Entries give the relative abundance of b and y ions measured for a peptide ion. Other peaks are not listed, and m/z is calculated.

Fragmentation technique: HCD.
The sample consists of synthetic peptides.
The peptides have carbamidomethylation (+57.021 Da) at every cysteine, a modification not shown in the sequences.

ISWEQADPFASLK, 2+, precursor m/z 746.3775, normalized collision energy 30
147.113(42.0) [y1],
201.123(16.0) [b2],
260.197(10.0) [y2],
347.229(24.0) [y3],
387.203(10.0) [b3],
418.266(10.0) [y4],
516.245(8.0) [b4],
646.320(10.0) [y11++],
662.387(100.0) [y6],
777.414(37.0) [y7],
848.451(59.0) [y8],
976.510(56.0) [y9],
1105.552(44.0) [y10],
1291.632(15.0) [y11],
1378.664(9.0) [y12]

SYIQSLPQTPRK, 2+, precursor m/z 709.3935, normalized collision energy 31
147.113(2.0) [y1],
251.103(33.0) [b2],
363.716(3.0) [y6++],
364.187(11.0) [b3],
400.267(10.0) [y3],
492.245(3.0) [b4],
501.314(5.0) [y4],
527.804(6.0) [y9++],
579.277(5.0) [b5],
584.346(10.0) [y10++],
629.373(2.0) [y5],
692.361(2.0) [b6],
726.426(100.0) [y6],
839.510(18.0) [y7],
926.542(48.0) [y8],
1054.600(36.0) [y9],
1167.684(6.0) [y10]

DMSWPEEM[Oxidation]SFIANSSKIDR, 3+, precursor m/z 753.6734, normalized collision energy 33
175.119(28.0) [y1],
247.075(34.0) [b2],
290.146(8.0) [y2],
334.107(29.0) [b3],
403.230(9.0) [y3],
410.220(2.0) [y7++],
445.738(2.0) [y8++],
502.280(1.0) [y9++],
531.325(2.0) [y4],
618.357(8.0) [y5],
619.330(6.0) [y11++],
692.848(8.0) [y12++],
705.389(12.0) [y6],
757.369(14.0) [y13++],
819.432(24.0) [y7],
821.891(10.0) [y14++],
870.417(100.0) [y15++],
890.469(54.0) [y8],
963.457(6.0) [y16++],
1003.553(29.0) [y9],
1150.621(16.0) [y10],
1237.654(17.0) [y11],
1384.689(2.0) [y12]

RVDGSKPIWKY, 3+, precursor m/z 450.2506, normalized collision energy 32
182.081(71.0) [y1],
256.177(5.0) [b2],
310.176(53.0) [y2],
353.700(48.0) [y5++],
370.706(21.0) [b7++],
371.204(77.0) [b3],
427.248(17.0) [b8++],
428.225(30.0) [b4],
489.774(2.0) [y8++],
496.255(39.0) [y3],
515.257(94.0) [b5],
520.288(10.0) [b9++],
584.335(14.0) [b10++],
609.340(15.0) [y4],
643.352(100.0) [b6],
706.392(32.0) [y5],
853.489(15.0) [b8],
1039.568(4.0) [b9]

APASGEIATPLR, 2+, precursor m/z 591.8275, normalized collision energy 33
169.097(77.0) [b2],
175.119(12.0) [y1],
240.134(25.0) [b3],
288.203(1.0) [y2],
327.166(11.0) [b4],
384.188(4.0) [b5],
385.256(26.0) [y3],
486.303(24.0) [y4],
513.230(12.0) [b6],
556.309(68.0) [y11++],
557.341(60.0) [y5],
626.314(7.0) [b7],
670.425(49.0) [y6],
697.352(2.0) [b8],
798.399(1.0) [b9],
799.467(20.0) [y7],
856.489(57.0) [y8],
943.521(100.0) [y9],
1014.558(86.0) [y10],
1111.611(5.0) [y11]